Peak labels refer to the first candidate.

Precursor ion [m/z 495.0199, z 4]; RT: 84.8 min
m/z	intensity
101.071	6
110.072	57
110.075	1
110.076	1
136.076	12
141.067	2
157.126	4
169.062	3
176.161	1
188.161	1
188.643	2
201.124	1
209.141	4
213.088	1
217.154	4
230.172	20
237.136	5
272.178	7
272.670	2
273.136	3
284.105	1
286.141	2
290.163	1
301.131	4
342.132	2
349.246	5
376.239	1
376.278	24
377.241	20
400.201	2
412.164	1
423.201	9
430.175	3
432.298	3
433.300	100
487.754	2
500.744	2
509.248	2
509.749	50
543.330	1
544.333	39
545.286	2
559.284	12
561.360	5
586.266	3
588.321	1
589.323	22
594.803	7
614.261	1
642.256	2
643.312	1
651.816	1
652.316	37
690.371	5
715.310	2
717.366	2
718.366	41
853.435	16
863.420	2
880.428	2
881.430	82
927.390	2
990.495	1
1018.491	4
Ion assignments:
Imm-Q	101.071
Imm-H	110.072
Imm-Y	136.076
y1 2+	188.643
int(HV-CO)	209.141
int(PD)	213.088
y2 2+	217.154
tag ion	230.172
int(HV)	237.136
y3-NH3 2+	272.670
int(YH-CO)	273.136
int(VAD)	286.141
int(YH)	301.131
int(PDE)	342.132
a1	349.246
y1	376.278
b1	377.241
int(YHV)	400.201
int(EYH-H2O)	412.164
int(HVAD)	423.201
int(EYH)	430.175
y2	433.300
b6-H2O 2+	500.744
b6 2+	509.749
y3-NH3	544.333
b7 2+	559.284
y3	561.360
b3	589.323
b8 2+	594.803
int(PDEYH)	642.256
b9-H2O 2+	643.312
b9 2+	652.316
a4	690.371
b4	718.366
a5	853.435
b5-H2O	863.420
b5	881.430
a6	990.495
b6	1018.491
Assignment: [+229.1629]-FPDEYHVADLQGK[+229.1629]
Posterior probability: 99%
Modifications: a TMT 6/10/11-plex tag on the N-terminus and a TMT 6/10/11-plex tag on K13
Molecular formula: C85[13C]8H139N19[15N]2O26
Mass error: +4.8 ppm
Bonds covered: 11 of 12
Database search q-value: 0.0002
Taxon: Desulfitobacterium hafniense
Order not shown by the fragments: P2-D3

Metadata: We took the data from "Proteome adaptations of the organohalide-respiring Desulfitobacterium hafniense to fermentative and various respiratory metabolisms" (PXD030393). Organism of origin: Desulfitobacterium hafniense DCB-2. The digesting enzyme was trypsin. Recorded with HCD fragmentation (instrument: Orbitrap Fusion Lumos).